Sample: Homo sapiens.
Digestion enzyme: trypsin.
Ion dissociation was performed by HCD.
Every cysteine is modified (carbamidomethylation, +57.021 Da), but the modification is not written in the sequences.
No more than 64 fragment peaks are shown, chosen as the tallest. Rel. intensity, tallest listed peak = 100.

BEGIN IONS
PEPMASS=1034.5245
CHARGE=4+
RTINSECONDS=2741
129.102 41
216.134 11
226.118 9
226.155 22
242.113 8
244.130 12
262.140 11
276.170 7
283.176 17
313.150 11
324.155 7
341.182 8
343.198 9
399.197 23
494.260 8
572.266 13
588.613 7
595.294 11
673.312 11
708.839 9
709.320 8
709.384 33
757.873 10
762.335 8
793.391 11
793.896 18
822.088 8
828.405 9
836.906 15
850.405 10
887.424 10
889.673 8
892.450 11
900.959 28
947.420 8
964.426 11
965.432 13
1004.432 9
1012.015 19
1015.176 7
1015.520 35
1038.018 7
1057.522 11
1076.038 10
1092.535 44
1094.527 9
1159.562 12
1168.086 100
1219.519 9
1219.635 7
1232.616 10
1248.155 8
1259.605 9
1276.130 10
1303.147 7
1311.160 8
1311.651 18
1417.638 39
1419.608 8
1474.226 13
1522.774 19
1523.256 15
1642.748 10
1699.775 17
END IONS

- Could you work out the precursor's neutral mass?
  4134.069 Da, the result of (m/z minus 1.00728) times 4.

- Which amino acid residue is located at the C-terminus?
  K, lysine.

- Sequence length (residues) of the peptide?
  39 residues in total.

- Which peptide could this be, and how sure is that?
  KDVNDTGSFKPPEVASKPSGAPIIGPKPTSQNQFSEHDK
Confidence: 99%

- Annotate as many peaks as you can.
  {"y1-H2O": 129.102, "a2": 216.134, "b2-H2O": 226.118, "int(KP)": 226.155, "int(PSG)": 242.113, "b2": 244.130, "y2": 262.140, "int(FK)": 276.170, "int(GPK)": 283.176, "int(PSGA)": 313.150, "int(PPE)": 324.155, "b3": 343.198, "y3": 399.197, "int(PPEVA)": 494.260, "b5": 572.266, "b11(2+)": 595.294, "b6": 673.312, "y12(2+)": 709.320, "b14(2+)": 757.873, "y6": 762.335, "b15(2+)": 793.391, "b15(2+) isotope": 793.896, "b16-NH3(2+)": 828.405, "b16(2+)": 836.906, "y15(2+)": 850.405, "b17-NH3(2+)": 892.450, "b17(2+)": 900.959, "b9-NH3": 947.420, "b9": 964.426, "b9 isotope": 965.432, "y8": 1004.432, "y18(2+)": 1012.015, "y29(3+)": 1015.176, "y20(2+)": 1076.038, "b10": 1092.535, "y22-NH3(2+)": 1159.562, "y22(2+)": 1168.086, "y10": 1219.519, "y25(2+)": 1311.160, "y25(2+) isotope": 1311.651, "y12": 1417.638, "y15": 1699.775}